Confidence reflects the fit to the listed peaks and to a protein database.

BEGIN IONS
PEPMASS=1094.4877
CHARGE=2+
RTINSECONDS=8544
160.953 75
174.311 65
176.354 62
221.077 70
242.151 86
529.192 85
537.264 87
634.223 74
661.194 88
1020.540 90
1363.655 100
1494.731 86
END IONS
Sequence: ESSQDFMDEVLQELENFK
How sure: toss-up, 60%
Other possibilities: none of these - toss-up, 40%
Fragment annotation: [(537.264, "y4"), (1020.540, "y8"), (1363.655, "y11 +DEV"), (1494.731, "y12 +M"), (529.192, "b5-H2O"), (242.151, "int. LQ")]

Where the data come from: Sample: Cricetulus griseus. Protein digestion was performed with trypsin. Run on Orbitrap Eclipse, fragmented with HCD.